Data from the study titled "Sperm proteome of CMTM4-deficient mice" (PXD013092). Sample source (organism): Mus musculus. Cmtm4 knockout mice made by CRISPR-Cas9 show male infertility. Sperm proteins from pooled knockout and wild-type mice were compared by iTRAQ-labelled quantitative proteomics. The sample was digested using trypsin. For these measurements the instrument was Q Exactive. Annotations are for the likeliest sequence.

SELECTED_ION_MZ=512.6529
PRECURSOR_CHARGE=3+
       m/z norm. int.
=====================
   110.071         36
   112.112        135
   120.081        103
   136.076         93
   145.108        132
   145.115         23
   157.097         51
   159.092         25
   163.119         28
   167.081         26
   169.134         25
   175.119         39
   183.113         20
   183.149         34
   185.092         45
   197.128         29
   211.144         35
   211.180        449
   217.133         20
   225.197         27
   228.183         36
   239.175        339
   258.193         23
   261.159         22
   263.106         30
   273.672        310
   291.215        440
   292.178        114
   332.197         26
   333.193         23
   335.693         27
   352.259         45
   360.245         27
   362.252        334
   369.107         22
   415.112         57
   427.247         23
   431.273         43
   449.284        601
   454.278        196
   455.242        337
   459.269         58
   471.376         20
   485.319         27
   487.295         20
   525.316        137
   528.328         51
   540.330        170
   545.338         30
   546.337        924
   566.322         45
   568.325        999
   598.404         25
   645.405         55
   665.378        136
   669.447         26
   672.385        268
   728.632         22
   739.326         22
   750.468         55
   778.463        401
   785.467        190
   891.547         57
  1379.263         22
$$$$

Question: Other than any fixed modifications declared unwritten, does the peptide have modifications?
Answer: Yes. Mods: an iTRAQ 4-plex tag on the N-terminus and an iTRAQ 4-plex tag on K11.

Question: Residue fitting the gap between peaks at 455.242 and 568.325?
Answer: Spacing 113.083 -> leucine or isoleucine (L/I), residue mass 113.084.

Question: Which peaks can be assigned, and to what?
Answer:
- 291.215: y_1 +K(itraq4)
- 362.252: y_2 +A
- 449.284: y_3 +S
- 546.337: y_4 +P
- 273.672: y_4²⁺
- 645.405: y_5 +V
- 292.178: b_1 +(itraq4)-F
- 455.242: b_2 +Y
- 568.325: b_3 +L
- 665.378: b_4 +P
- 778.463: b_5 +I
- 891.547: b_6 +L
- 431.273: y_3-H2O
- 528.328: y_4-H2O
- 427.247: a_2
- 540.330: a_3
- 750.468: a_5
- 157.097: int. PS-CO
- 167.081: int. PS-H2O
- 169.134: int. VP-CO
- 183.149: int. LP-CO
- 185.092: int. PS
- 197.128: int. VP
- 211.144: int. LP
- 487.295: int. YLPI
- 120.081: imm F
- 136.076: imm Y
- 145.108: tag ion

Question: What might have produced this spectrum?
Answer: (itraq4)-FYLPILVPSAK(itraq4), near certain, 99%

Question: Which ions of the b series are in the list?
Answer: b1, b2, b3, b4, b5 and b6.

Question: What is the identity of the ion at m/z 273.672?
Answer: Peak m/z 273.672 -> y_4²⁺: the last 4 residues (PSAK), charge 2+.